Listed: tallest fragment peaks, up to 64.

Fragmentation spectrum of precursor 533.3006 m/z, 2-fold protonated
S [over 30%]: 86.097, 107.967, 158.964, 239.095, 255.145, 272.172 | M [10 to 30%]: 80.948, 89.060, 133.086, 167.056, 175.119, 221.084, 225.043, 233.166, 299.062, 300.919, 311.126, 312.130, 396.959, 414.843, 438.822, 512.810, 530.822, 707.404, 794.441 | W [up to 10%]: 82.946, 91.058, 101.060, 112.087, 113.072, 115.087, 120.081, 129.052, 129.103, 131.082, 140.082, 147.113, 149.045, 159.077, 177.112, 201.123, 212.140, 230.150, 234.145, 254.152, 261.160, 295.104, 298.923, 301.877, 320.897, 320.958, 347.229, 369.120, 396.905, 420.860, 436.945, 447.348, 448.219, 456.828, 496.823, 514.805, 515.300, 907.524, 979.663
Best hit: GTLSGW(kyn)ILSK
Est. probability: 70%
Close rivals: another sequence or form (30%)
Observed mass: 1064.587 Da
Peak identities: 86.097 imm. L/I, 129.103 y_1-H2O, 131.082 a_2, 147.113 y_1, 159.077 b_2, 234.145 y_2, 254.152 b_3-H2O, 347.229 y_3, 707.404 y_6, 794.441 y_7, 907.524 y_8

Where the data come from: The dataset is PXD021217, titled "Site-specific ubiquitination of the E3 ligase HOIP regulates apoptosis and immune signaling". The sample originates from Homo sapiens. The study asks how site-specific ubiquitination of the LUBAC catalytic subunit HOIP regulates TNF-induced NF-kB signalling and apoptosis. For mass spectrometry, Myc-HOIP was expressed in HEK293T cells with or without OTULIN (wild type or catalytically inactive C129A), linear-ubiquitinated proteins were pulled down with a GST-linear TUBE, and gel regions at and above the HOIP band were digested to map HOIP ubiquitination sites. The peptides result from digestion with trypsin. Spectra were acquired by HCD fragmentation; the instrument was Q Exactive.